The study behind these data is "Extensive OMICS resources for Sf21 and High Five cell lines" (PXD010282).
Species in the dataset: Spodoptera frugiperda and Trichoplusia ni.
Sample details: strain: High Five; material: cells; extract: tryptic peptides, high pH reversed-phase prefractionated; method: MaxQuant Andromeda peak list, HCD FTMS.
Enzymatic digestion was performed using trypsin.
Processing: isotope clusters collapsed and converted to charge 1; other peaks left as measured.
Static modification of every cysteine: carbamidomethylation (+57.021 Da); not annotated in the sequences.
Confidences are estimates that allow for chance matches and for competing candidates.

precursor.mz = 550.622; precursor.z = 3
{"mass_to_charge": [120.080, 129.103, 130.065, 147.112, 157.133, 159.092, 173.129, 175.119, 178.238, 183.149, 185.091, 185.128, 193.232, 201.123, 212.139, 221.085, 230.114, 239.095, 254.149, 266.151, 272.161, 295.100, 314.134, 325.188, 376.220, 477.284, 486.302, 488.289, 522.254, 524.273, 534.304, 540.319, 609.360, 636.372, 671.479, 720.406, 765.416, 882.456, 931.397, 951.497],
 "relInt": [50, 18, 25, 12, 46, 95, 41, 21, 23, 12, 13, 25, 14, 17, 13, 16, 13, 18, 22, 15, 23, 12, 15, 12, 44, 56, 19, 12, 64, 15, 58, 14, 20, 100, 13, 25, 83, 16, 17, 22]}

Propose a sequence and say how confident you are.
LASIADQWEFLTQK
Estimated probability: 99%

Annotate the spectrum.
ion	m/z
y1	147.112
y3	376.220
y5	636.372
y6	765.416
y7	951.497
b2	185.128
b3	272.161
y1-H2O	129.103
b3-H2O	254.149
a2	157.133
int(SI-CO)	173.129
int(SI)	201.123
int(TQ)	230.114
Imm-F	120.080
Imm-W	159.092